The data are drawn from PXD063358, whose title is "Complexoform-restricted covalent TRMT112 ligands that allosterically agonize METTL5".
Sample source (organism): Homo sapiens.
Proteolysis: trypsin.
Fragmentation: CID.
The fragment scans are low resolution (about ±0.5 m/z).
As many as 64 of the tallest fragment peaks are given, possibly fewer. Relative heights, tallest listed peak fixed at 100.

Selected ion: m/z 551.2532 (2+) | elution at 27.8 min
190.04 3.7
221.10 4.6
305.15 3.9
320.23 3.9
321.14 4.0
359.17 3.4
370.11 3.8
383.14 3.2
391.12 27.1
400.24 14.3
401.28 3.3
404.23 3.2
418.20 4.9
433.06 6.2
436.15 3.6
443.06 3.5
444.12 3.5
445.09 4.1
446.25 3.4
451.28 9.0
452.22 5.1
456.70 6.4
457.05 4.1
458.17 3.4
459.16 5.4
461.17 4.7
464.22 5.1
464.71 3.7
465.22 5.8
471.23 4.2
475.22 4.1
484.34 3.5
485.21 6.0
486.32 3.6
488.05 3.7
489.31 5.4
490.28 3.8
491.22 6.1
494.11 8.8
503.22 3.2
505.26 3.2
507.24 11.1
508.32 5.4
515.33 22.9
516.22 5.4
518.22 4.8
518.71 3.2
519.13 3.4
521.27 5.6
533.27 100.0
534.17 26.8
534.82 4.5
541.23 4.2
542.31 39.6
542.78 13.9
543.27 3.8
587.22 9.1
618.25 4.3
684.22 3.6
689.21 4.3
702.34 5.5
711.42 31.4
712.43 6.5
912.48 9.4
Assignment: [Acetyl]-M[Oxidation]NSPVDPGAR (98%)
Molecular formula: C44H72N14O17S
Calculated monoisotopic mass: 1100.4921 Da
Mass error: -0.2 ppm
Intensity explained: 34%
Bond coverage: 4 of 9
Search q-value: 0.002
Order not fixed by the main ion series: N2-S3, P4-V5, P7-R10
Matched peaks: 190.04 b(1), 391.12 b(3), 400.24 y(4), 401.28 y(4) 13C, 471.23 b(4)-NH3, 515.33 y(5), 516.22 y(5) 13C, 542.31 p-H2O++, 587.22 b(5), 684.22 b(6)-H2O, 702.34 b(6), 711.42 y(7), 712.43 y(7) 13C, 912.48 y(9)